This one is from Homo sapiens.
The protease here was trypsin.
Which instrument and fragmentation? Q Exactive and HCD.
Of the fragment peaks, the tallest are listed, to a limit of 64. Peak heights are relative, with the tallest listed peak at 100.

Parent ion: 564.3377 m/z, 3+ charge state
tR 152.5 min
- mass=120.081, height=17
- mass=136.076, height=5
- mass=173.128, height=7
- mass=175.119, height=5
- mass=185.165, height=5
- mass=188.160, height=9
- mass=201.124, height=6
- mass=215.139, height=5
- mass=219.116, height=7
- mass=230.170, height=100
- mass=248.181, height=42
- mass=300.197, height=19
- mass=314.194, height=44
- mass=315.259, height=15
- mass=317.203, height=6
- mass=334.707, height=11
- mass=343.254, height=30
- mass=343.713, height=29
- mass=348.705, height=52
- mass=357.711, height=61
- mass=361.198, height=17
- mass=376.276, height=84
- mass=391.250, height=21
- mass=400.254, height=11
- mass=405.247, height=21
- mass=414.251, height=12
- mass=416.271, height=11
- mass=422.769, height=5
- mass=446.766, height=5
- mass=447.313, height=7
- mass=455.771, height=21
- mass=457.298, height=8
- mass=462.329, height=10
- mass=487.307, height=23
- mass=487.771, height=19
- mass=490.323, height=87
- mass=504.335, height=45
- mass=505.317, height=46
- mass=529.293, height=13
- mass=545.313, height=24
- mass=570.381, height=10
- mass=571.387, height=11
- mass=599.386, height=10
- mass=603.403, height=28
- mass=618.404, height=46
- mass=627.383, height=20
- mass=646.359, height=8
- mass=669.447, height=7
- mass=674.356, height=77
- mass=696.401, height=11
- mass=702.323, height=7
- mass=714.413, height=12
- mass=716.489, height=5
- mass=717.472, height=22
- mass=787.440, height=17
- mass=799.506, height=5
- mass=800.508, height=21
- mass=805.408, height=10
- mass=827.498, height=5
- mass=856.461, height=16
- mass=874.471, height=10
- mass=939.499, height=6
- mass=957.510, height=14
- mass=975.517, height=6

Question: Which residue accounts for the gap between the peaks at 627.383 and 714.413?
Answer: Observed difference: 87.030. Matching residue: serine (S). Residue mass: 87.032.

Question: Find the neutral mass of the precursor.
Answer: With 1.00728 as the proton mass, (m/z − 1.00728) × 3 = 1689.991 Da.

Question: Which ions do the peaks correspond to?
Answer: 230.170 intact tag, 490.323 b2, 376.276 y1, 357.711 b4²⁺, 348.705 b4-H2O²⁺, 618.404 y3, 505.317 y2, 314.194 b3²⁺, 343.254 b1, 487.307 y2-H2O, 717.472 y4, 405.247 b5-H2O²⁺, 800.508 y5-CH4SO, 627.383 b3, 487.771 b6²⁺, 120.081 Imm-F, 315.259 a1, 414.251 b5²⁺, 714.413 b4, 696.401 b4-H2O, 599.386 a3, 462.329 a2, 173.128 internal SL-CO, 201.124 internal SL, 827.498 b5, 799.506 a5

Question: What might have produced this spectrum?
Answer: [+229.1629]-LFHSLM[+15.9949]VLEK[+229.1629]
Probability: 99%